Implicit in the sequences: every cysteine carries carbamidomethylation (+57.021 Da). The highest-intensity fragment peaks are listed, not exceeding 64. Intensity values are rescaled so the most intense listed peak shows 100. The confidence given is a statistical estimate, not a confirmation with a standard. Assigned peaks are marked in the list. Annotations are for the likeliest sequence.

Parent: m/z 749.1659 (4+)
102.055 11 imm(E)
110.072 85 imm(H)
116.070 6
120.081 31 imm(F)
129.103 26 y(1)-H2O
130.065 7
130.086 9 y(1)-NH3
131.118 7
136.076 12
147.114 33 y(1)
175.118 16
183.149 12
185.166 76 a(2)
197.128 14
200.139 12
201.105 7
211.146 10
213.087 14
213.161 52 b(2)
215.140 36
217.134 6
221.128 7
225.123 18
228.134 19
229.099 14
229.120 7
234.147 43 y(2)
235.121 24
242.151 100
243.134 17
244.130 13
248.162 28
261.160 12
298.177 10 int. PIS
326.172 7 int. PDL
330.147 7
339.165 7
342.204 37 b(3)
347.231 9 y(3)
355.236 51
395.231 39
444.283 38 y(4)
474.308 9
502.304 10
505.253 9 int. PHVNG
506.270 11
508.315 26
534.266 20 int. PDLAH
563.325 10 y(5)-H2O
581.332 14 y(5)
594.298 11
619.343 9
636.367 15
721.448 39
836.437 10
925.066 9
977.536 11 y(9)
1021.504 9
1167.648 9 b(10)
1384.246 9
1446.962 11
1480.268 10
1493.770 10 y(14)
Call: VIEINLDKLEPHVNGPFTPDLAHPISK (0.90)
PTMs: none | Chemical formula: C137H217N35O40 | Calculated mass: 2992.6022 Da | Precursor error: +10.8 ppm | Matched intensity: 44% | Observed mass: 2992.634 Da

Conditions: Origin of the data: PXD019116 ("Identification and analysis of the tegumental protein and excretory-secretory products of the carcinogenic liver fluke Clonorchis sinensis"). Organisms in this study: Rattus norvegicus and Clonorchis sinensis. Sample conditions: time: adult stage. Digestion was done with trypsin. Acquisition instrument: LTQ Orbitrap Elite.